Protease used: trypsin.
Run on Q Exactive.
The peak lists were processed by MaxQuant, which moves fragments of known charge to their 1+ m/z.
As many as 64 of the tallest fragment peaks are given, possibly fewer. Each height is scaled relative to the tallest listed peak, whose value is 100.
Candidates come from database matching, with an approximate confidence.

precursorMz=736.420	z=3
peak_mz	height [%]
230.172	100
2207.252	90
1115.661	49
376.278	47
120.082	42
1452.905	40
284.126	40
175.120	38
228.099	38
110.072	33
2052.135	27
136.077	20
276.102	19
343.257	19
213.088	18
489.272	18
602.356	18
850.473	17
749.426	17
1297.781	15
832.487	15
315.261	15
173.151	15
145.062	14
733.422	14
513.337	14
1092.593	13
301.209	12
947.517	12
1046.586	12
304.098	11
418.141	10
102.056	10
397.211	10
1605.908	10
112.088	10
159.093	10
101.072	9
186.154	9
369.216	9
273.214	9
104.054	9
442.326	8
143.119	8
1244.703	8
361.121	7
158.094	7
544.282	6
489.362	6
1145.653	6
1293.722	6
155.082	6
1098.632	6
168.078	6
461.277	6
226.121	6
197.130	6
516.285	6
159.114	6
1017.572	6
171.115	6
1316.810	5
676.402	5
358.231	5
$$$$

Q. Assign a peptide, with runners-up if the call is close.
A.
1) [+229.1629]-AGMIFTIEPMINAGK[+229.1629]R: 99%

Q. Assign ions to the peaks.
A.
* 230.172 = cleaved tag
* 2207.252 = prec
* 1115.661 = y8
* 120.082 = F immonium
* 175.120 = y1
* 489.272 = b3
* 602.356 = b4
* 850.473 = b6
* 749.426 = b5
* 1092.593 = b8
* 301.209 = b1
* 102.056 = E immonium
* 1605.908 = y12
* 112.088 = R-NH3 immonium
* 273.214 = a1
* 104.054 = M immonium
* 1244.703 = y9
* 158.094 = y1-NH3
* 1098.632 = y8-NH3
* 461.277 = a3
* 358.231 = b2

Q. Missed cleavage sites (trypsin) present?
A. 1; cleavage was missed after K15.

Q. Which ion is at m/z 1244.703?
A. Peak m/z 1244.703 -> y9: the last 9 residues (EPMINAGKR), charge 1+.

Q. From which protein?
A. Methionine aminopeptidase (map, Q0KA15), residues 202 to 217.